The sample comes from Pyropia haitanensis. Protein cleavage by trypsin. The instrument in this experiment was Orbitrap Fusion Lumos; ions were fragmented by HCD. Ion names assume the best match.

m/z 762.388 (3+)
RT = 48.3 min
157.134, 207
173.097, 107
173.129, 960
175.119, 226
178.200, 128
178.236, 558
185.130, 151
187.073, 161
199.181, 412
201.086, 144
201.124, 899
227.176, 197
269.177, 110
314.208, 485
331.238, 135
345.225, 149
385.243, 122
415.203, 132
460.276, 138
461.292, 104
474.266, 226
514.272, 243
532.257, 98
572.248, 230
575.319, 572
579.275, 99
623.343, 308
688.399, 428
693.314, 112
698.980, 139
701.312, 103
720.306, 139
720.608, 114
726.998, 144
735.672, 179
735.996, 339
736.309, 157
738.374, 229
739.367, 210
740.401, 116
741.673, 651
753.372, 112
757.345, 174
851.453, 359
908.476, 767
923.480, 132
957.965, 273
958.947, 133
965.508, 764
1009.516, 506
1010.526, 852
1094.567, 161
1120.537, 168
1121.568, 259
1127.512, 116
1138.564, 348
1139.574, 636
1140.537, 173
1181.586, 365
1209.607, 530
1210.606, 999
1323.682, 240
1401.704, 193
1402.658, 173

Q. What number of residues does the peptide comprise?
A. Number of residues: 22.

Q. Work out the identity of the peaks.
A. [(908.476, "y8"), (965.508, "y9"), (575.319, "y5"), (688.399, "y6"), (199.181, "a2"), (1181.586, "y11"), (851.453, "y7"), (957.965, "y18 2+"), (474.266, "y4"), (175.119, "y1"), (227.176, "b2"), (1094.567, "y10"), (345.225, "y3")]

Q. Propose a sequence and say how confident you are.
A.
1. LIGSPPGYVGYSEGGYLTEAVR (confidence 99%)

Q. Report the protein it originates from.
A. ATP-dependent Clp protease ATP-binding subunit ClpA homolog (clpC, Q1XDF4, Pyropia yezoensis), residues 590 to 611 (shared; other genes: 2).